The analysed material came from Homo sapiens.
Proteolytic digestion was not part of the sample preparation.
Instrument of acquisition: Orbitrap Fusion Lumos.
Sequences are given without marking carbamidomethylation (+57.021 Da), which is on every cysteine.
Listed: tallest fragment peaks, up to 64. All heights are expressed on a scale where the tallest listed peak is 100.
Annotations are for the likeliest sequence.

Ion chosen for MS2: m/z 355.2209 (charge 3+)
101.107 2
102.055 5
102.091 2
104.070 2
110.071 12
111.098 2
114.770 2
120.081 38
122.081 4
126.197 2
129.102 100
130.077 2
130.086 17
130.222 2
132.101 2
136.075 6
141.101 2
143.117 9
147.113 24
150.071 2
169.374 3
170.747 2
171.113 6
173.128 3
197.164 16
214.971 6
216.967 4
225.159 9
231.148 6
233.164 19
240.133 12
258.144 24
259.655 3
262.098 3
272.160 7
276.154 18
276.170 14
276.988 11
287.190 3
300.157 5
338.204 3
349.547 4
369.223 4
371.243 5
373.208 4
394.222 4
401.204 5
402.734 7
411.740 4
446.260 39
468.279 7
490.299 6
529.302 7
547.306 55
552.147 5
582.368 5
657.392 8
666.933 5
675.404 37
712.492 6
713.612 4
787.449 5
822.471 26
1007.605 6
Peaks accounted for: 101.107 a1, 102.055 E immonium, 120.081 F immonium, 129.102 y1-H2O, 130.086 y1-NH3, 147.113 y1, 225.159 b2-NH3, 258.144 y2-H2O, 272.160 LAS internal, 276.154 y2, 276.170 FK internal, 338.204 y6++, 349.547 precursor-NH3+++, 371.243 b3-H2O, 401.204 LASE internal, 402.734 y7-H2O++, 411.740 y7++, 468.279 y8++, 529.302 y5-H2O, 547.306 y5, 657.392 y6-H2O, 675.404 y6, 822.471 y7
Possible identities:
- KLFKLASEK, 0.99
Modifications: none | Molecular formula: C50H86N12O13 | Explained intensity: 63% | Cleavages seen: 6 of 8 | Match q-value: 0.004 | Protein match: Carnitine O-palmitoyltransferase 1, liver isoform (CPT1A, P50416) | Position in protein: 631-639 | Stretches of unproven order: L5-S7